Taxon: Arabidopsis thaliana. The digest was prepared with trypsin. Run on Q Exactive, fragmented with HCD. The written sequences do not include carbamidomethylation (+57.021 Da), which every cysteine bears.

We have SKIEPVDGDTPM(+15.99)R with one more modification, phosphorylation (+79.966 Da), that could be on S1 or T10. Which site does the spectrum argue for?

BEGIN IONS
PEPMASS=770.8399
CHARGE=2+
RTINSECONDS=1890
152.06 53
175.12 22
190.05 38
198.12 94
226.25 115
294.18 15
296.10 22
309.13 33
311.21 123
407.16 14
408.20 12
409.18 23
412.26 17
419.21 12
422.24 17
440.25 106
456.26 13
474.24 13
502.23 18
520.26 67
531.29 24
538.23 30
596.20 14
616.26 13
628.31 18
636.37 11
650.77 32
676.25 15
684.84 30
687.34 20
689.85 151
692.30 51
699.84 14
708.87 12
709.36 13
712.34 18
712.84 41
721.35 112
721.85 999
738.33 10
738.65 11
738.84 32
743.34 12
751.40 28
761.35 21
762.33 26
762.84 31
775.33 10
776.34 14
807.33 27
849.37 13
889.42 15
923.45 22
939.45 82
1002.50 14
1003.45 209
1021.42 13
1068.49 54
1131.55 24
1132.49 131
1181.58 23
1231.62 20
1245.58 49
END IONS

y4 at 520.26, y9 at 1003.45 and y10 at 1132.49 will fit S1 but will not fit T10. Site: S1. Peptide: S(+79.97)KIEPVDGDTPM(+15.99)R.

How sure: very strong
Ions assigned: y1 175.12, b2-H3PO4 198.12, b2 296.10, b3-H3PO4 311.21, b3 409.18, y3 419.21, b4-H3PO4 440.25, y4-CH4SO 456.26, y9++ 502.23, y4 520.26, b4 538.23, y6-CH4SO 628.31, b6-H3PO4 636.37, y12++ 687.34, y6 692.30, precursor-H3PO4++ 721.85, precursor-CH4SO++ 738.84, y7-CH4SO 743.34, b7-H3PO4 751.40, y7 807.33, b7 849.37, b9-H3PO4 923.45, y9-CH4SO 939.45, y9 1003.45, b9 1021.42, y10-CH4SO 1068.49, y10 1132.49, y11-CH4SO 1181.58, y11 1245.58